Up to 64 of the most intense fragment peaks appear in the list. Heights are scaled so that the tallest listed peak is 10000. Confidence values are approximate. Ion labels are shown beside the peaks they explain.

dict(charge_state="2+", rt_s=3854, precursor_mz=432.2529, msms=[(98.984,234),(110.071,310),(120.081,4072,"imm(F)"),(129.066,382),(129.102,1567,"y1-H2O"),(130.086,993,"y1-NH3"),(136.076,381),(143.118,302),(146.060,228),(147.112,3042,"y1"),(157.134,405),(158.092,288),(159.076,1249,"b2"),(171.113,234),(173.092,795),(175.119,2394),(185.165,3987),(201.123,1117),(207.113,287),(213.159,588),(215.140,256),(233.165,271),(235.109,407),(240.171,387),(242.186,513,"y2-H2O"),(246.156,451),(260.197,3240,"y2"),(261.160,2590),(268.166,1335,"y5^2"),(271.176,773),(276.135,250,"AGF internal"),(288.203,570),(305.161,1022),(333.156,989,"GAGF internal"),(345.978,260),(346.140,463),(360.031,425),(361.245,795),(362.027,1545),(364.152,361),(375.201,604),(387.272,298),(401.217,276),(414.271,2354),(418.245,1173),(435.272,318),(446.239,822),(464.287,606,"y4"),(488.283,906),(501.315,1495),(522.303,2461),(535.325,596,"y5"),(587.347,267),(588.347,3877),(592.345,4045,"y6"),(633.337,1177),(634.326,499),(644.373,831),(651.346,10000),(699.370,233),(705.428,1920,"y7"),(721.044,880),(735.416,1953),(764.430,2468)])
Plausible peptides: {"SALGAGFIK": 0.95}
Chemical formula: C40H66N10O11; Matched intensity: 31%; Bond coverage: 6 of 8; From protein: Uncharacterized protein (g.29255, A0A1B6FNW6); Position in protein: 658-666; Order not shown by the fragments: S1-A2, G6-F7
Another precursor seems to contribute: VIESFIR, charge 2, m/z 432.25; its peaks: y1 175.119; b2 213.159; y2 288.203; y3 435.272; y4 522.303; y5 651.346; y6 764.430

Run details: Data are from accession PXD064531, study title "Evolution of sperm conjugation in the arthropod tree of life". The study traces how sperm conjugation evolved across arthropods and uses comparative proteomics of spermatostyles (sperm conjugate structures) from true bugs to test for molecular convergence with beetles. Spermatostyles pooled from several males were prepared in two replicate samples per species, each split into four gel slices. Recorded for this sample: organism: Cuerna striata; material: spermatostyles (pooled from several males); extract: SDS-PAGE gel slice, in-gel tryptic digest; fraction: gel slice 3. Proteolysis was carried out with trypsin. The mass spectrometer used for acquisition was Orbitrap Fusion Lumos.